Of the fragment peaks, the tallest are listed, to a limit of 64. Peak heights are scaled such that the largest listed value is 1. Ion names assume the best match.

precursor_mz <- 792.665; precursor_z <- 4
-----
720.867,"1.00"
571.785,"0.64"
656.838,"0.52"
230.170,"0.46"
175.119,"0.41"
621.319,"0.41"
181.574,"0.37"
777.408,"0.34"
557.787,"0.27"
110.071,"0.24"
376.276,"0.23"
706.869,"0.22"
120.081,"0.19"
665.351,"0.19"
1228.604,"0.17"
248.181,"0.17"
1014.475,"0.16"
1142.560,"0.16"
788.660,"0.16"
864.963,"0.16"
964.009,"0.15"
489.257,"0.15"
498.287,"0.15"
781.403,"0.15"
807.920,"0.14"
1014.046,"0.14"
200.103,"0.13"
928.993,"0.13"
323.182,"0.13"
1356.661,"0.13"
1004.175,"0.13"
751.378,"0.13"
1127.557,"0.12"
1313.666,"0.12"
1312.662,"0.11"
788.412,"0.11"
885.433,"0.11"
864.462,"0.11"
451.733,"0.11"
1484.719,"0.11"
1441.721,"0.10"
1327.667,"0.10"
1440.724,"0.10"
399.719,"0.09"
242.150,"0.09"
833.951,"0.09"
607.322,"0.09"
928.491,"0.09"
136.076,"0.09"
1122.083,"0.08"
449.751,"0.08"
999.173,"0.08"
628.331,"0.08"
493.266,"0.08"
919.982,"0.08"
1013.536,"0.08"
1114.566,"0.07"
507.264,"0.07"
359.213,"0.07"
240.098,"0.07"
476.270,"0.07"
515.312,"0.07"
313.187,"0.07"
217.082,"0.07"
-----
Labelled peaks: 175.119 (y1); 200.103 (internal AQ); 217.082 (internal SE); 230.170 (whole tag); 242.150 (internal QL); 313.187 (internal AQL); 323.182 (y4++); 359.213 (b1); 399.719 (b5++); 451.733 (y6++); 489.257 (y3); 498.287 (b2-NH3); 507.264 (b7++); 515.312 (b2); 571.785 (b8++); 621.319 (b9++); 628.331 (y4-NH3); 656.838 (b10++); 720.867 (b11++); 751.378 (y11++); 777.408 (b12++); 781.403 (b5-NH3); 788.412 (precursor-NH3++++); 788.660 (precursor-NH3++++ isotope); 807.920 (y12++); 833.951 (b13++); 864.462 (y13++); 864.963 (y13++ isotope); 885.433 (y6-NH3); 919.982 (y14-NH3++); 928.491 (y14++); 928.993 (y14++ isotope); 964.009 (y15++); 1014.475 (y7-NH3); 1114.566 (a8); 1127.557 (y8-NH3); 1142.560 (b8); 1228.604 (y9-NH3); 1312.662 (b10); 1313.666 (b10 isotope); 1356.661 (y10-NH3); 1440.724 (b11); 1441.721 (b11 isotope); 1484.719 (y11-NH3)
Proposed sequence: [TMT6plex]-ERPGEQSEVAQLIQQTLEQERWQR, confident
Modified residues: a TMT 6/10/11-plex tag on the N-terminus | Chemical formula: C132[13C]4H220N41[15N]O45 | Protein match: Neurabin-2 (Ppp1r9b, Q6R891) | Location: 583-606 | Taxon: Mus musculus

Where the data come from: organism=Mus musculus. The sample: strain: C57BL/6J background; material: hippocampus; time: postnatal day 20; extract: total proteome (phospho-enrichment flow-through), high-pH reversed-phase fraction; tmt mix: 5 control and 5 Ndr1/2 double knockout hippocampi; fraction: high-pH fraction 4. Protease for the digest: trypsin. Precursors were fragmented using HCD; instrument: Orbitrap Eclipse.